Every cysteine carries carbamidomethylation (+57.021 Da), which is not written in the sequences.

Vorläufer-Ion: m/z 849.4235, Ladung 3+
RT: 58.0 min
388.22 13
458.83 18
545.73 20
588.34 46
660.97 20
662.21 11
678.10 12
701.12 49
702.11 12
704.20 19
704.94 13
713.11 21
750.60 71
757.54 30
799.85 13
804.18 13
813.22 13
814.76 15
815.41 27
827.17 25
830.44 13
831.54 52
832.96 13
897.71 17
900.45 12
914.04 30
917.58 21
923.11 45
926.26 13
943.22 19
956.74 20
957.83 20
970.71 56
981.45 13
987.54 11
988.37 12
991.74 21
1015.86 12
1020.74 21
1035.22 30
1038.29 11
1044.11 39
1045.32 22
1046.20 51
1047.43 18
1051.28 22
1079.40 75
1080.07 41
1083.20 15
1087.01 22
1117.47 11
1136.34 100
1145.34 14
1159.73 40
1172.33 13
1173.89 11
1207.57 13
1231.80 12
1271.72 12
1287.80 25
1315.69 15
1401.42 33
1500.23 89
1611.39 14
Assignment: VEEGMDPSCAVILVEDTLEALQK, probability 0.90
Modifications: only the fixed ones | Elemental formula: C108H180N26O40S2 | Intensity explained: 44% | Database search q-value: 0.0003 | Protein match: UDP-N-acetylmuramoyl-tripeptide--D-alanyl-D-alanine ligase (murF, B2UPL4) | Protein positions: 72-94 | Taxon: Akkermansia muciniphila
Fragment matches:
- 1136.34: b21++
- 750.60: b14++
- 970.71: b18-H2O++
- 1046.20: y9
- 701.12: y6 or b13++
- 588.34: b11++ or y5
- 923.11: b17++
- 1080.07: b20++
- 1159.73: y21++
- 1044.11: b19++
- 1401.42: b13
- 1035.22: b19-H2O++
- 815.41: b15++
- 827.17: b8-H2O
- 660.97: b6
- 943.22: y17++
- 1145.34: y10
- 388.22: y3

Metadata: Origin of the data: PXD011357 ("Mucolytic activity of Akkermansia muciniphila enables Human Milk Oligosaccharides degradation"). Organism: Akkermansia muciniphila ATCC BAA-835. Recorded for this sample: strain: Muc T (ATCC BAA-835); material: cells; genotype: wild type; medium: basal medium with 0.5% purified mucin; time: 15 h. enzyme=trypsin. Measured on LTQ Orbitrap (CID). MS2 resolution: low (0.5 m/z tolerance).